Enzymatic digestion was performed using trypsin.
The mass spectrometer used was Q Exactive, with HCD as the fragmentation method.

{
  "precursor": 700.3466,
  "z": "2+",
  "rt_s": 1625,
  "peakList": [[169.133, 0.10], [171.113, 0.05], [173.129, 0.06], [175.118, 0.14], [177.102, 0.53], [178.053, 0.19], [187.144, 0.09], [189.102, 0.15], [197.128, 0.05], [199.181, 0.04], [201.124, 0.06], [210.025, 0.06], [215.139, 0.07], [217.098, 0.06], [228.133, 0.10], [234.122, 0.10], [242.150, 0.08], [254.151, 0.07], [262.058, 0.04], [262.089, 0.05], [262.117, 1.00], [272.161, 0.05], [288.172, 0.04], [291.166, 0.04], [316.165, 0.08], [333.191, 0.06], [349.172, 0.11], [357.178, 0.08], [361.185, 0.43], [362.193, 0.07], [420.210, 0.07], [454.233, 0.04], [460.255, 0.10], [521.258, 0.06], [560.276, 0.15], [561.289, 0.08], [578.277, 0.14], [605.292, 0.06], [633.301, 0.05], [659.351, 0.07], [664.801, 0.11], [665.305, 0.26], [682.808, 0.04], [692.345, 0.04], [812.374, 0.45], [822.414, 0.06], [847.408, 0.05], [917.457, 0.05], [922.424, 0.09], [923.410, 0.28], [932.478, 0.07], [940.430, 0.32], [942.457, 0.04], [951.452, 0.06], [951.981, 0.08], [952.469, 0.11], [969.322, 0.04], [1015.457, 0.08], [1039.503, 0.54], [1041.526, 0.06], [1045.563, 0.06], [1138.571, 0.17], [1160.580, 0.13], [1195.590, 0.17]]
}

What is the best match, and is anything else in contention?
[Carbamidomethyl]-FGVVQFSGTASDK - 90%

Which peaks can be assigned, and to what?
177.102	a1
228.133	int(VQ)
234.122	a2
262.117	b2
333.191	a3
349.172	y3
361.185	b3
420.210	y4
460.255	b4
521.258	y5
560.276	y6-H2O
578.277	y6
665.305	y7
812.374	y8
822.414	b7
922.424	y9-H2O
923.410	y9-NH3
940.430	y9
1039.503	y10
1195.590	y12

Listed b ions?
b2, b3, b4 and b7.